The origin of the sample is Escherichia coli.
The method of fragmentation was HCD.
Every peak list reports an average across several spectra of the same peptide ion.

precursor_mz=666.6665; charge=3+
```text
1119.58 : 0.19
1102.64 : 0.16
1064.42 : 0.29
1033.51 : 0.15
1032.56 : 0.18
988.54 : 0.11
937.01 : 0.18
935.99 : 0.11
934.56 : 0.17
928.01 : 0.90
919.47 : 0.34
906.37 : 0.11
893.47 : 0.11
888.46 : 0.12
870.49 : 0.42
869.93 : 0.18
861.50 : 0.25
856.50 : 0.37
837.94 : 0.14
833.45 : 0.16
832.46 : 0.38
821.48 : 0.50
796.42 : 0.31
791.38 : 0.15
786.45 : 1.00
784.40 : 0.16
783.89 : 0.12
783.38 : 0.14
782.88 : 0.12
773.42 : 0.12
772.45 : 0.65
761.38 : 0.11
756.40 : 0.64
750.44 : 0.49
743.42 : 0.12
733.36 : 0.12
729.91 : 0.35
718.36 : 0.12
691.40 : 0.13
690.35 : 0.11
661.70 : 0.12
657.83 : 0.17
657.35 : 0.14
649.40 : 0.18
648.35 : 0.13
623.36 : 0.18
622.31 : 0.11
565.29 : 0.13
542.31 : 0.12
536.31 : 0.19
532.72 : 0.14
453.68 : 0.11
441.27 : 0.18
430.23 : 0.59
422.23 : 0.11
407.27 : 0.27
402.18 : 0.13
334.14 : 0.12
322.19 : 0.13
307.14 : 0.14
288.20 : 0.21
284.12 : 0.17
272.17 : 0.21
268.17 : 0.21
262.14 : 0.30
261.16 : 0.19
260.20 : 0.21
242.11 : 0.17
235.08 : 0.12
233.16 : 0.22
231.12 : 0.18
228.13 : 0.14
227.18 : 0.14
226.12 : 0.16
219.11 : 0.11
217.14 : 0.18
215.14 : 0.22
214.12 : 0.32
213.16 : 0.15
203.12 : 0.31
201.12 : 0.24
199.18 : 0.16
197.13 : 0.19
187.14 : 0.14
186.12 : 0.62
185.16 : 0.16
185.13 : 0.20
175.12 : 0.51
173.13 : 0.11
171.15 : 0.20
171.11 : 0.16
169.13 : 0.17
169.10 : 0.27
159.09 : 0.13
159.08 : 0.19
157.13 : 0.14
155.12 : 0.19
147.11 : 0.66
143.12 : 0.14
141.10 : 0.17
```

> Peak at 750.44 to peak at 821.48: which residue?
Gap: 71.04 | Match: alanine (A) | Residue mass: 71.04

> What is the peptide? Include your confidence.
ASTM(ox)GDREAELATLEFLK 99%

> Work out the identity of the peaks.
147.11 = y1, 159.08 = b2, 242.11 = b3-H2O, 260.20 = y2, 407.27 = y3, 532.72 = b10++, 536.31 = y4, 750.44 = y6, 796.42 = y14++, 821.48 = y7, 934.56 = y8

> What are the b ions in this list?
b2 and b10.

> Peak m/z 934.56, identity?
m/z: 934.56 | Ion: y8 | Description: the last 8 residues (LATLEFLK), charge 1+